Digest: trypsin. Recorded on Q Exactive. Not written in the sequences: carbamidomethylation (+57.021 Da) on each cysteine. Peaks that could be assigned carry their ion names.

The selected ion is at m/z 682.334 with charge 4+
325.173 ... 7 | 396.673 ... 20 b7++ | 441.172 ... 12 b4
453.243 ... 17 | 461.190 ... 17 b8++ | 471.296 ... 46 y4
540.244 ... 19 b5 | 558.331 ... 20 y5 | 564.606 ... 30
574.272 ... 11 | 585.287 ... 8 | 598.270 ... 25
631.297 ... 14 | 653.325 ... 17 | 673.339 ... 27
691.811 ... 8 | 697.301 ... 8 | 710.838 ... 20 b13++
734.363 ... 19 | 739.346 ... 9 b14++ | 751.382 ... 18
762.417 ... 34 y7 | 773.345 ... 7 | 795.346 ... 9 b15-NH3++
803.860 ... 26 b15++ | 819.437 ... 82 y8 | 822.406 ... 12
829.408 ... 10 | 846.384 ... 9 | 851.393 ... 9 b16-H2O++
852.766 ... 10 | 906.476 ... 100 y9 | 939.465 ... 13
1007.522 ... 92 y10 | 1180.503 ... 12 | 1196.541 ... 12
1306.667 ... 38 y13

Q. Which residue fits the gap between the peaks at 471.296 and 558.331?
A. The separation is 87.035, consistent with serine (S) at residue mass 87.032.

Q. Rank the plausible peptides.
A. SHSEVHDESGNKIGEITSGGFSPNLK
Confidence: firm, 99%

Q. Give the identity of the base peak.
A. The ion observed at m/z 906.476 is y9. It represents the last 9 residues (SGGFSPNLK), charge 1+.

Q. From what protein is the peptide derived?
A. Aminomethyltransferase, mitochondrial (GDCST, O65396), residues 337 to 362; it is shared, with other genes numbering 1.

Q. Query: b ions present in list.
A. b4, b5, b7, b8, b13, b14 and b15.